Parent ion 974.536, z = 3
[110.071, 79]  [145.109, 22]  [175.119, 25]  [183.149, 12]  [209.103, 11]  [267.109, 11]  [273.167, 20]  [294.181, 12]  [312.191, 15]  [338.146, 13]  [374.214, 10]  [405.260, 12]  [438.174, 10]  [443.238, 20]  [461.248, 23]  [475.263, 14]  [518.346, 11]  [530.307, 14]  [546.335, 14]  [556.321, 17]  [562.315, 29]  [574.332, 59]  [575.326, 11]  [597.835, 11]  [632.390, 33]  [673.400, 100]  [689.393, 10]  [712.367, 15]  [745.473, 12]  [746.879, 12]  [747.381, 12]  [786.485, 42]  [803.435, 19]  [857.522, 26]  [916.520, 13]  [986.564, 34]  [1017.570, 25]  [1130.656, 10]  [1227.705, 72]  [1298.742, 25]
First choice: [+144.1021]-QSTLVIAEHANDSLAPITLNTITAAGR
Reliability: 0.99
Modifications: an iTRAQ 4-plex tag on the N-terminus; Monoisotopic mass: 2920.5740 Da; Explained intensity: 89%; Bond coverage: 20 of 26; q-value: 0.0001; Protein: Electron transfer flavoprotein subunit alpha, mitochondrial (Etfa, Q99LC5); Cleavage: one end was not made by the enzyme; Residues the ladder does not order: S2-T3, N11-D12, S13-L14, T21-I22, A24-G26
Annotated peaks: imm(H) 110.071, tag ion 145.109, y1 175.119, HA internal 209.103, EH internal 267.109, b1 273.167, PIT-H2O internal 294.181, PIT internal 312.191, AEH internal 338.146, y4 374.214, HAND internal 438.174, b3-H2O 443.238, b3 461.248, y5 475.263, a4 546.335, b4-H2O 556.321, b9++ 562.315, b4 574.332, b10++ 597.835, b5 673.400, y7 689.393, b12++ 712.367, b13-H2O++ 746.879, b13-H2O++ isotope 747.381, b6 786.485, y8 803.435, b7 857.522, y9 916.520, b8 986.564, y10 1017.570, y11 1130.656, y12 1227.705, y13 1298.742

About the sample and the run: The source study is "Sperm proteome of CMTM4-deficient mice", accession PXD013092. Material from Mus musculus was analysed. Sample details: material: sperm; itraq mix: Cmtm4 knockout and wild type. Proteins were proteolysed with trypsin. MS instrument: Q Exactive.